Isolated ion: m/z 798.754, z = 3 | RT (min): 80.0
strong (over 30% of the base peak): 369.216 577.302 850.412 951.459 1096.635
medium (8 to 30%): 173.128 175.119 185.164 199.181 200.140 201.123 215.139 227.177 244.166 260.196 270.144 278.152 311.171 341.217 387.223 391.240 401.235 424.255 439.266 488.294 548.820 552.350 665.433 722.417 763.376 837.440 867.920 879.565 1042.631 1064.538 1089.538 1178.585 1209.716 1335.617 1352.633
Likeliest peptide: LLKPGGVLTYC[+71.0371]NLTSWGELMK (confidence 99%)
PTMs: propionamide on C11
Intensity explained: 51%
Cleavages seen: 12 of 20
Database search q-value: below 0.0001
Protein match: Guanidinoacetate N-methyltransferase (GAMT, Q2TBQ3)
Protein positions: 159-179
Fragment matches: {"a2": 199.181, "LT internal": 215.139, "b2": 227.177, "y2": 278.152, "PGGV internal": 311.171, "y3": 391.240, "PGGVL internal": 424.255, "y5": 577.302, "b7": 665.433, "y6": 763.376, "y7": 850.412, "b9": 879.565, "y8": 951.459, "b10": 1042.631, "y9": 1064.538, "y10": 1178.585, "y11-NH3": 1335.617, "y11": 1352.633}

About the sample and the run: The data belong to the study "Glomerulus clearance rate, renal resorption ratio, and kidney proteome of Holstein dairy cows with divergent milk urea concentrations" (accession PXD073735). Material from Bos taurus was analysed. Conditions of this sample: strain: German Holstein; material: kidney cortex and medulla; medium: total mixed ration, 15% crude protein. Protease: trypsin. Measurements were performed with Q Exactive HF as the instrument.